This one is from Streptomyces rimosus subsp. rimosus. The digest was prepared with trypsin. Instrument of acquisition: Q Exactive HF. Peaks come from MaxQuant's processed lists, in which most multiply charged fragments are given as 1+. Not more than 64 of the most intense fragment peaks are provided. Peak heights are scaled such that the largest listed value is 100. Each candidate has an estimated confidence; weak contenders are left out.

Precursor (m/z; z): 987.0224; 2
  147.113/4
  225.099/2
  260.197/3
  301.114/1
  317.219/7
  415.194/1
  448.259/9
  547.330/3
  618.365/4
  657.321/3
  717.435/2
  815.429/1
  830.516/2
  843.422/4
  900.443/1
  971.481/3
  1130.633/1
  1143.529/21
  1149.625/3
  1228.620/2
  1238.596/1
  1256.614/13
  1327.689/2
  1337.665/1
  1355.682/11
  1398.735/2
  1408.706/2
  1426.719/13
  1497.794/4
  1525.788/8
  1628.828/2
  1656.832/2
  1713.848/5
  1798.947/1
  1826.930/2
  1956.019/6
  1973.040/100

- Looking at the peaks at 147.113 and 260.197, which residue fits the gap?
  Spacing 113.084 -> leucine or isoleucine (L/I), residue mass 113.084.

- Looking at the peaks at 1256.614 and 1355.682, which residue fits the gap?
  The observed gap, 99.068, agrees with the residue mass of valine (V), 99.068.

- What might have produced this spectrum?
  1. REEIESVGAGDIVAVMGLK (99%)

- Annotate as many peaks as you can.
  147.113 y1 +K
260.197 y2 +L
317.219 y3 +G
448.259 y4 +M
547.330 y5 +V
618.365 y6 +A
717.435 y7 +V
830.516 y8 +I
1130.633 y12
415.194 b3 +REE
657.321 b5 +IE
843.422 b7 +SV
900.443 b8 +G
971.481 b9 +A
1143.529 b11 +GD
1256.614 b12 +I
1355.682 b13 +V
1426.719 b14 +A
1525.788 b15 +V
1656.832 b16 +M
1713.848 b17 +G
1826.930 b18 +L
1238.596 b12-H2O
1337.665 b13-H2O
1408.706 b14-H2O
815.429 a7
1228.620 a12
1327.689 a13
1497.794 a15
1628.828 a16
1798.947 a18
1973.040 precursor
301.114 internal GAGD